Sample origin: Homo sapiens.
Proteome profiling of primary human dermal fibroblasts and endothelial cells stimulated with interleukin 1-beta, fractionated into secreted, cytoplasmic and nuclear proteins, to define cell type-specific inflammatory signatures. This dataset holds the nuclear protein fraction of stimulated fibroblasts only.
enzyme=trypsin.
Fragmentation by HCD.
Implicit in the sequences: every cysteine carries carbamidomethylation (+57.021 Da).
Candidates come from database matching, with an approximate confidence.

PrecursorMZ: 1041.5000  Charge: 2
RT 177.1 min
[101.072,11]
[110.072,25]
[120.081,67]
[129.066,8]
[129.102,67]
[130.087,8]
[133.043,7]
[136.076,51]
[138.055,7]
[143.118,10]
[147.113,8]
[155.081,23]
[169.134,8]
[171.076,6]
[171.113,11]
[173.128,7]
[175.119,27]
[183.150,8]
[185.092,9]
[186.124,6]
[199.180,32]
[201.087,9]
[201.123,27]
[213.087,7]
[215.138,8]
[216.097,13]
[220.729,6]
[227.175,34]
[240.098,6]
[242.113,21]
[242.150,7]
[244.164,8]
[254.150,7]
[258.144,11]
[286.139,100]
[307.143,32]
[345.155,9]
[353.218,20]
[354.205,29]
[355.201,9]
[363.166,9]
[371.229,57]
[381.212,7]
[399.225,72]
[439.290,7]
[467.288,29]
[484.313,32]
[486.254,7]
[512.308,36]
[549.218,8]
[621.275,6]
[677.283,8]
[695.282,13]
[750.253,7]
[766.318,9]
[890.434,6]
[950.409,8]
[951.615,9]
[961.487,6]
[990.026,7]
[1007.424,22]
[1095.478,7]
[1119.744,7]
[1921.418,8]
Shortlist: {"LGDLLISQ[Deamidated]FSGPSAEQMCK": "90%", "LGDLLISQFSGPSAEQMCK with an M+1 precursor": "10%"}
Chemical formula: C89H144N22O31S2; Monoisotopic mass: 2080.9809 Da; Intensity explained: 55%; Protein: Rho guanine nucleotide exchange factor 2 (ARHGEF2, Q92974); Protein positions: 318-336; Protein's organism: Homo sapiens
Fragment matches (first sequence): 101.072 Imm-Q, 120.081 Imm-F, 129.102 y1-H2O+, 130.087 y1-NH3+, 133.043 Imm-C(cam), 143.118 a2+, 147.113 y1+, 171.113 b2+, 242.113 internal SGP, 258.144 a3+, 286.139 b3+, 307.143 y2+, 371.229 a4+, 381.212 b4-H2O+, 399.225 b4+, 484.313 a5+, 512.308 b5+, 549.218 y4-NH3+, 621.275 y11++, 677.283 y5-H2O+, 695.282 y5+, 766.318 y6+, 950.409 y8+, 1007.424 y9+